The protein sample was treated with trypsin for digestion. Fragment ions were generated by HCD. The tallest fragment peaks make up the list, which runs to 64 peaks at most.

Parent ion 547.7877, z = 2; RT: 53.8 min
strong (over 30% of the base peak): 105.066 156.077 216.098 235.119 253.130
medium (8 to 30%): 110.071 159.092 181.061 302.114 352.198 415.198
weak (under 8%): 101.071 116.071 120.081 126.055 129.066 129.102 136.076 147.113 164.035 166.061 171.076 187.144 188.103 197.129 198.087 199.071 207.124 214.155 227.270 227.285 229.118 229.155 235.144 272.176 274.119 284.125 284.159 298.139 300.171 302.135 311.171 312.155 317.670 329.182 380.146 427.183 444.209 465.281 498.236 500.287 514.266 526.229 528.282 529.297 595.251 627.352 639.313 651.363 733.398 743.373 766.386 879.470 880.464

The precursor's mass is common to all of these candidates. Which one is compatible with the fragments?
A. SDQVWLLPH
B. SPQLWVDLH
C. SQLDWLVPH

SQLDWLVPH, listed as C.

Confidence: 99%
Fragment ions:
| m/z | ion |
|---|---|
| 156.077 | y(1) |
| 253.130 | y(2) |
| 352.198 | y(3) |
| 465.281 | y(4) |
| 651.363 | y(5) |
| 766.386 | y(6) |
| 879.470 | y(7) |
| 216.098 | b(2) |
| 329.182 | b(3) |
| 444.209 | b(4) |
| 743.373 | b(6) |
| 235.119 | y(2)-H2O |
| 198.087 | b(2)-H2O |
| 199.071 | b(2)-NH3 |
| 311.171 | b(3)-H2O |
| 312.155 | b(3)-NH3 |
| 427.183 | b(4)-NH3 |
| 188.103 | a(2) |
| 197.129 | internal VP |
| 229.118 | internal LD |
| 272.176 | internal WL-CO |
| 274.119 | internal DW-CO |
| 300.171 | internal WL |
| 302.114 | internal DW |
| 415.198 | internal LDW |
| 514.266 | internal DWLV |
| 528.282 | internal LDWL |
| 101.071 | immonium Q |
| 110.071 | immonium H |
| 159.092 | immonium W |